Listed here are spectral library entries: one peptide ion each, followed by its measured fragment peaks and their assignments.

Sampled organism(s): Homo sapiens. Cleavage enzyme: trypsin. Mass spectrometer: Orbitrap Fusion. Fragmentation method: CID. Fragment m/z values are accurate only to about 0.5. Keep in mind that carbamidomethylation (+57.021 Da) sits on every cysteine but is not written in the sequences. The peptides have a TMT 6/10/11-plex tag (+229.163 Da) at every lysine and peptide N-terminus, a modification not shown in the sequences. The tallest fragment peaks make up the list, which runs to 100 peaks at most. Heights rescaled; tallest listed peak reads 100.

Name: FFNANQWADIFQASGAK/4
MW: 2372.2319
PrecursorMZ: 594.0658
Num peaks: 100
276.09 8
296.30 8
297.18 4
331.63 5
355.23 14
376.21 74 y(1)
377.21 10
389.19 4
395.60 7
412.45 13
420.71 8
446.04 5
447.28 56 y(2)
448.26 8 y(2) M+1
460.22 8
467.18 6
467.94 18
469.37 24 y(7)^2+
476.29 94
480.74 4
504.26 83 y(3)
505.22 20 y(3) M+1
511.43 6
517.76 5
522.55 7
524.09 7
525.78 11 y(8)^2+
528.83 21
534.67 6
538.15 13
543.95 7
546.85 23
549.63 5
552.09 5
552.78 5
555.62 16
560.97 47
561.96 9
565.55 19
569.42 99
570.35 5
571.37 19
573.38 6
574.52 19
578.99 4
581.27 21
583.58 28 y(9)^2+
584.63 5
585.42 82
586.43 5
604.95 31 b(8)^2+
606.52 4
609.54 19
610.20 13
612.46 5
614.95 5
618.02 23
618.93 100 y(10)^2+
620.26 9
624.12 68
625.42 9
631.42 36
637.21 69
638.41 16
643.20 21
645.52 6
646.34 11
653.71 8
655.15 4
661.06 25
662.54 40 b(9)^2+ or y(5)
666.83 60
703.05 24
709.37 18 b(4)
710.41 25
712.09 95 y(11)^2+
719.09 37 b(10)^2+
733.30 5
734.16 5
766.84 4
772.40 7 y(6)-H2O
775.86 7 y(12)^2+
776.51 6
783.50 5
790.41 8 y(6)
792.26 12
792.97 7
823.44 18 b(5)
832.62 11
847.81 5
856.85 8
861.28 10
883.74 9
892.22 44 b(13)^2+
919.53 4 y(7)-H2O
935.63 5
951.51 25 b(6)
952.36 7 b(6) M+1
954.80 4
955.43 5
Estimated confidence: near certain

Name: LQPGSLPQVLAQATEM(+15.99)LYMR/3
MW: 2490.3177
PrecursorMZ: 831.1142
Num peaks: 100
306.19 27 y(2)
469.20 30 y(3)
470.25 8 y(3) M+1
471.28 34 b(2)
540.97 6
566.20 6
575.53 55 b(9)^2+
576.95 7
582.39 22 y(4)
583.35 8 y(4) M+1
625.20 7 b(4)
631.96 64 b(10)^2+
633.01 13
638.40 10
667.65 41 b(11)^2+
712.46 15 b(5)
729.21 17 y(5)
731.41 9 b(12)^2+
741.09 8
751.15 7
764.78 6
767.14 94 b(13)^2+
768.38 14
792.21 7
796.28 8
798.28 9
799.49 6
804.24 16
805.27 6
807.55 15 b(6)-H2O
808.36 8 b(6)-H2O M+1
810.70 7
815.02 9
816.39 9
817.66 31 b(14)^2+
818.49 6
819.49 21
820.37 8
825.57 21
843.44 7
855.47 12
858.36 17 y(6)
859.28 7 y(6) M+1
863.53 7
873.15 13 b(15)-H2O^2+
876.92 12
878.55 6
884.62 9
892.36 7
901.52 7
912.17 13
913.21 16
924.10 15
934.23 12 y(16)^2+
935.15 6
938.35 17
941.86 23
943.69 6
946.54 12 b(16)-H2O^2+
947.41 13
952.74 13
955.75 63 b(16)^2+
957.11 12
959.35 33 y(7)
960.39 15 y(7) M+1
961.39 10
962.19 6
972.64 7
976.89 6
983.40 11
989.92 7
998.62 14
1001.68 6
1002.61 7
1003.22 7
1003.97 10
1008.82 6
1012.35 100 b(17)^2+
1030.47 33 y(8)
1031.70 17
1041.34 9
1050.66 13 b(8)
1079.80 12
1084.90 14
1093.54 37 b(18)^2+
1094.27 87
1095.22 6
1119.79 6
1140.47 6 y(9)-H2O
1141.59 8
1149.62 16 b(9)
1150.95 11
1158.44 10 y(9)
1159.55 61 b(19)^2+
1160.55 11
1229.46 17 y(10)
1262.73 15 b(10)
1333.78 8 b(11)
1334.85 13
1343.77 6
Estimated confidence: near certain

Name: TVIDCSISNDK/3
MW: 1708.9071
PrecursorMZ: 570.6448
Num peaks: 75
202.12 1
230.13 1
303.33 2
313.24 2
317.05 3
329.25 1
338.16 4
346.83 14 y(4)^2+
375.47 1
376.26 19 y(1)
377.24 3 y(1) M+1
394.76 3
398.78 14
403.33 5 y(5)^2+
404.85 1
407.82 7
409.73 2
430.26 2 b(2)
437.99 1
444.37 4 b(6)-H2O^2+
447.21 3
453.29 6 b(6)^2+
461.34 2
473.27 1
477.24 1
486.87 3
490.41 2
491.35 23 y(2)
492.45 2 y(2) M+1
495.82 10
499.96 2
500.91 100 b(7)-H2O^2+
510.03 44 b(7)^2+
518.32 1
527.41 1
528.61 4
534.35 5
535.12 5
543.36 5 b(3)
544.35 10 b(8)-H2O^2+
552.22 1
553.45 59 b(8)^2+
555.47 1
559.02 29
561.90 1
564.83 16 p-H2O^3+
588.22 8
589.26 1
592.77 1
601.47 5 b(9)-H2O^2+
604.43 1
605.33 23 y(3)
606.46 4 y(3) M+1
610.71 2
657.21 3
658.31 4
659.29 4
667.69 9 b(10)^2+
668.40 6
674.35 4 y(4)-H2O
675.34 26 y(4)-NH3
676.39 6 y(4)-NH3 M+1
691.23 1
692.42 52 y(4)
693.58 10 y(4) M+1
788.35 1
792.25 1
805.45 2 y(5)
818.52 5 b(5)
887.43 14 b(6)-H2O
888.50 5 b(6)-H2O M+1
905.49 15 b(6)
906.62 4 b(6) M+1
1018.55 11 b(7)
1019.59 5 b(7) M+1
Estimated confidence: near certain

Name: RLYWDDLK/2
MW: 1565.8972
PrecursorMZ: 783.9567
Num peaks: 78
230.19 3
331.39 1
332.23 1
344.19 5
369.14 2
376.28 11 y(1)
377.37 1 y(1) M+1
386.24 6 b(1)
454.45 1
471.48 1
482.12 2
488.38 4
489.37 92 y(2)
490.39 5 y(2) M+1
499.26 2
539.77 4 b(6)^2+
586.45 2
603.39 1
604.44 62 y(3)
624.57 1
645.34 1
662.38 2 b(3)
663.34 1 b(3) M+1
687.57 1
696.70 7
701.35 2
702.43 2
704.81 5
705.44 9
706.61 2
719.35 4 y(4)
730.41 2
753.00 2
754.13 11
761.27 3
761.92 2
762.87 10
766.34 6
767.42 2
775.34 52 p-H2O^2+
848.41 4 b(4)
849.45 2 b(4) M+1
865.68 3
866.90 1
891.51 2
905.59 4 y(5)
921.28 1
946.61 4 b(5)-NH3
962.74 4
963.66 84 b(5)
965.47 2
980.42 1
981.56 2
1006.52 1
1060.57 3 b(6)-H2O
1061.54 6 b(6)-NH3
1062.39 1 b(6)-NH3 M+1
1068.59 6 y(6)
1077.44 3
1078.58 100 b(6)
1079.55 14 b(6) M+1
1080.43 2
1081.20 1
1094.59 2
1095.66 4
1181.74 12 y(7)
1182.72 2 y(7) M+1
1191.62 5 b(7)
1192.57 2 b(7) M+1
1209.70 3
1337.80 3
1391.77 5
1392.72 4
1393.75 1
1408.88 16
1409.89 17
1410.82 8
1411.81 5
Estimated confidence: near certain